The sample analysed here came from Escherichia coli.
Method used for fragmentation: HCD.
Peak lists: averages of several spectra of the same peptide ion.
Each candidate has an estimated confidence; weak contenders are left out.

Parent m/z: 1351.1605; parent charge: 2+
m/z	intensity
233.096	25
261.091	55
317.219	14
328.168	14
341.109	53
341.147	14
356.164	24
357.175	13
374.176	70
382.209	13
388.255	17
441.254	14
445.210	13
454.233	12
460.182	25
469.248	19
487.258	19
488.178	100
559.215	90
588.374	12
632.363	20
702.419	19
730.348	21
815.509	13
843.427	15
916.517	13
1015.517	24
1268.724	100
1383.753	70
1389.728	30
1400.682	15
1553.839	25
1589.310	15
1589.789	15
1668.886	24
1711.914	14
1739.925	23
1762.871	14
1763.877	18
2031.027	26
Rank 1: E(-18.01)NN(+0.98)FALPAVNC(+57.02)VGTDSINAVLETAAK
Probability correct: 45%
Also possible: E(-18.01)N(+0.98)NFALPAVNC(+57.02)VGTDSINAVLETAAK [45%]
Organism: Escherichia coli
Fragment annotation (best match): {"341.109": "b3", "382.209": "int. PAVN", "460.182": "a4", "488.178": "b4", "559.215": "b5", "632.363": "y6", "916.517": "y9", "1015.517": "y20 2+", "1389.728": "y14", "1762.871": "y17", "1763.877": "y17 13C"}